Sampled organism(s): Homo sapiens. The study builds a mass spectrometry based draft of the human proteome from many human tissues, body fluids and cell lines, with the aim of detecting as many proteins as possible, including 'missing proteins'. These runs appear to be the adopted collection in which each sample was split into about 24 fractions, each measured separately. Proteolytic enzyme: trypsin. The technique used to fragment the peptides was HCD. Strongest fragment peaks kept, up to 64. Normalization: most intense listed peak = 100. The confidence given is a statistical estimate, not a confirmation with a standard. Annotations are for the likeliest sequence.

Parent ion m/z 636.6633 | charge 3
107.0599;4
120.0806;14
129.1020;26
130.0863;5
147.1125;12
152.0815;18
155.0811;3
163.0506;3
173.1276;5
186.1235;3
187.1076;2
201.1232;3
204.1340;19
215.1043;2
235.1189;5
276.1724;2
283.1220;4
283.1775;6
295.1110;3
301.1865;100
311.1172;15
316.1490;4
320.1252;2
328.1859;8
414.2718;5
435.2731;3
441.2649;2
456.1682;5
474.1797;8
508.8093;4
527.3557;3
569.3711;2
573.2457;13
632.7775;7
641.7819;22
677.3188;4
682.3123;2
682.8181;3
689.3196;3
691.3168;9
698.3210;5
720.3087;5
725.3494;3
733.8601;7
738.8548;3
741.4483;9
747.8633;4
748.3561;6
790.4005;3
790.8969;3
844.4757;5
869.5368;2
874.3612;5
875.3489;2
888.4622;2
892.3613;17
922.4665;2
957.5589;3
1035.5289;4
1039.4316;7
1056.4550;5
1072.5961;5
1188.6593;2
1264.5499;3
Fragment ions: y3 301.1865, y1-H2O 129.1020, b10++ 641.7819, y2 204.1340, a1 152.0815, b7 892.3613, b2 311.1172, imm(F) 120.0806, b4 573.2457, y1 147.1125, b11++ 691.3168, y7 741.4483, b3 474.1797, internal DVL 328.1859, b8 1039.4316, b10-H2O++ 632.7775, y3-H2O 283.1775, b7-H2O 874.3612, y4 414.2718, b3-H2O 456.1682, b5 720.3087, y1-NH3 130.0863, a2 283.1220, y9++ 508.8093, b12++ 747.8633, y8++ 435.2731, internal PG 155.0811, y2-H2O 186.1235, b12-H2O++ 738.8548, internal MY 295.1110, y5 527.3557, b11-H2O++ isotope 682.8181, b10-H2O 1264.5499, internal DV 215.1043, y8 869.5368, y2-NH3 187.1076, b11-H2O++ 682.3123, y11 1188.6593, internal FK 276.1724, internal FGD 320.1252
Putative IDs:
- (ac)-HMYVFGDFKDVLIPGK, very high, 99%
Mods: acetylation on the N-terminus
Chemical formula: C91H134N20O23S
Theoretical neutral mass: 1906.9651 Da
Error: +1.5 ppm
Explained intensity: 81%
Protein: Endoplasmic reticulum resident protein 44 (ERP44, Q9BS26)
Species: Homo sapiens
Neutral mass: 1906.968 Da